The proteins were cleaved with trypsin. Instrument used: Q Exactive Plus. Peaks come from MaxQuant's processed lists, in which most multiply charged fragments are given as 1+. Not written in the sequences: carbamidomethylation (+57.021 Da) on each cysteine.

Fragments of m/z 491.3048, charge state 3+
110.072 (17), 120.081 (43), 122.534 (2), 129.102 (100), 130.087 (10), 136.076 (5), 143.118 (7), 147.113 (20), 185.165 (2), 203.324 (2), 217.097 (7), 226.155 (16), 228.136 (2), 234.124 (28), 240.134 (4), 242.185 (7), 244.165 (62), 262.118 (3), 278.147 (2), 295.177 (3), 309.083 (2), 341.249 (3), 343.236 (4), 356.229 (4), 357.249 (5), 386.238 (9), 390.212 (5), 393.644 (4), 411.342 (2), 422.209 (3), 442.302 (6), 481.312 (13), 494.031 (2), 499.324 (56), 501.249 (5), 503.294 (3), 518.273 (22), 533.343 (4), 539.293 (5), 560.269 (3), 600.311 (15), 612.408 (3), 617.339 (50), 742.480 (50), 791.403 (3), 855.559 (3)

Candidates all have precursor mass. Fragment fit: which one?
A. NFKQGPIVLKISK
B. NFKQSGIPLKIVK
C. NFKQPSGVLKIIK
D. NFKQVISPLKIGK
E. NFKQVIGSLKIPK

Choose E, NFKQVIGSLKIPK.

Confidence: 99%
Marked peaks:
immonium F 120.081
y1-H2O 129.102
y1-NH3 130.087
y1 147.113
y2-H2O 226.155
QV internal 228.136
a2 234.124
LK internal 242.185
y2 244.165
b2 262.118
y6²⁺ 343.236
KQV internal 356.229
y3 357.249
GSLK internal 386.238
b3 390.212
SLKI internal 442.302
b4-NH3 501.249
FKQV internal 503.294
b4 518.273
b5-NH3 600.311
b5 617.339
y7 742.480
y8 855.559